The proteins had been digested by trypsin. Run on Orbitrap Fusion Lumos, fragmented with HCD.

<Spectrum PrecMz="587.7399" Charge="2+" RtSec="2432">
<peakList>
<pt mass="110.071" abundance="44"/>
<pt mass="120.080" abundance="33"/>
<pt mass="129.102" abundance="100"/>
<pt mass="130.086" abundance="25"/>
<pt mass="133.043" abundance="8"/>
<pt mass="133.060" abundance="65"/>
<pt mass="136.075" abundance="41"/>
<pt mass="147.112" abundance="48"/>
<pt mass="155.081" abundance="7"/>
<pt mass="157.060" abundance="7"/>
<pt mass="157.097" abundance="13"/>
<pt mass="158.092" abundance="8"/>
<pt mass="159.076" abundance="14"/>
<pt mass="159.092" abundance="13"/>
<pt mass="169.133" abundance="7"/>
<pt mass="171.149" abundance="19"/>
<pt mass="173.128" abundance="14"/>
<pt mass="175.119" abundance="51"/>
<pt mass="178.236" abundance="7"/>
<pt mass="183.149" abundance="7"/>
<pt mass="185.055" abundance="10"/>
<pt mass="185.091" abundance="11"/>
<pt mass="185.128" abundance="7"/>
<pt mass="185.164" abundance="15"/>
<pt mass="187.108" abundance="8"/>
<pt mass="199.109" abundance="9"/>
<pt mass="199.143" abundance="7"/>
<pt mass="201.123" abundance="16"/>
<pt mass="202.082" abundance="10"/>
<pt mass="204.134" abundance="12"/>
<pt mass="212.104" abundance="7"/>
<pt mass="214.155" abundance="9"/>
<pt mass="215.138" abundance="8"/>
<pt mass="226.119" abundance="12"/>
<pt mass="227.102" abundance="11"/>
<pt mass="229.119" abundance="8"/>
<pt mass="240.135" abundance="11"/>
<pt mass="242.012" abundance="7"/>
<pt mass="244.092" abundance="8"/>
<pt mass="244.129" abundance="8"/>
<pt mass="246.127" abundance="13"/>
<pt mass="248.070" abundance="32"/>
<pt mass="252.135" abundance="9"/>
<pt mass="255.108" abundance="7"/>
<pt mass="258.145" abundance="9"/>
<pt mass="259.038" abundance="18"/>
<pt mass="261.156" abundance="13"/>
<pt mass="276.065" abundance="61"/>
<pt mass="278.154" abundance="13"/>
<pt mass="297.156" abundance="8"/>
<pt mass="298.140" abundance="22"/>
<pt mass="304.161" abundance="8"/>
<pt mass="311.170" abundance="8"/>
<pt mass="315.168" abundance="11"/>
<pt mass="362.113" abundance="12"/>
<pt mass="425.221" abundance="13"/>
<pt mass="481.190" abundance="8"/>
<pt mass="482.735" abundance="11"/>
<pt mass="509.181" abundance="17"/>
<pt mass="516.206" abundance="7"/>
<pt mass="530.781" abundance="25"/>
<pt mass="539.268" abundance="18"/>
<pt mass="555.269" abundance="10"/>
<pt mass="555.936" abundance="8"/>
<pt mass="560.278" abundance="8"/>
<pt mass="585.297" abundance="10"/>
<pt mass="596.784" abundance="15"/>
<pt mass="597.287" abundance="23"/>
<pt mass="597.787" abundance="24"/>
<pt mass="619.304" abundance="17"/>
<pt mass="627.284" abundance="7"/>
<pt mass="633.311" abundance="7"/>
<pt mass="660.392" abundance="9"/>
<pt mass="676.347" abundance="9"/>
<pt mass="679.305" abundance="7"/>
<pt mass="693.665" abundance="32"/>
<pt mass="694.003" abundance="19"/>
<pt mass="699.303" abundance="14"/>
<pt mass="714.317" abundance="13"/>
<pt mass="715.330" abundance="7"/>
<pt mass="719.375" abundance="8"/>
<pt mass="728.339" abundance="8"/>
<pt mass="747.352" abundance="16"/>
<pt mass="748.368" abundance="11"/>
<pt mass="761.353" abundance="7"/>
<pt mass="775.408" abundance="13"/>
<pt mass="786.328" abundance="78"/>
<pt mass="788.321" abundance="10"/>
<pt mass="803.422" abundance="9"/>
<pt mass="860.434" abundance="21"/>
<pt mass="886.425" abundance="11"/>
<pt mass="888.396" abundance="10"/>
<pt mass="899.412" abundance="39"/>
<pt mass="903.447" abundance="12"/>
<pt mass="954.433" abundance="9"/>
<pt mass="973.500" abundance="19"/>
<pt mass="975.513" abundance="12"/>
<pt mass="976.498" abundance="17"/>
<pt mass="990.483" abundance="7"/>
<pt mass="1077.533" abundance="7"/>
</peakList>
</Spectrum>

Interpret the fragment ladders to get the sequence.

Precursor m/z = 587.7399, charge = 2+, neutral mass = 1173.465 Da.

y ions read from the C-terminal end; the starting point is water plus a proton (19.018):
y1 147.112: +128.094 = K
y2 278.154: +131.042 = M
y3 425.221: +147.067 = F
y4 539.268: +114.047 = N
y5 699.303: +160.035 = C(+57.02)
y6 786.328: +87.025 = S
y7 899.412: +113.084 = L/I
Gap between the last y ion and the whole peptide (MH+): 275.06 = a gap that may be C(+57.02) + D (this step gives no order)

Putting the steps together: [gap 275.06]LSC[+57.0215]NFMK. This is not a full sequence. Each L may be isoleucine.

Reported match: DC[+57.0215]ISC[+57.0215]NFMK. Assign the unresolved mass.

275.06 Da is DC[+57.0215], whose residues add up to 275.058.
Whole peptide: calculated 1173.462 Da, measured 1173.465.

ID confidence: confident
Labelled peaks: y(1) +K 147.112 | y(2) +M 278.154 | y(3) +F 425.221 | y(4) +N 539.268 | y(5) +C[+57.0215] 699.303 | y(6) +S 786.328 | y(7) +I 899.412 | b(2) +DC[+57.0215] 276.065 | y(1)-18 129.102 | y(1)-17 130.086 | a(2) 248.070 | internal-SC[+57.0215]N 362.113 | internal-SC[+57.0215]NF 509.181 | immonium F 120.080 | immonium C(cam) 133.043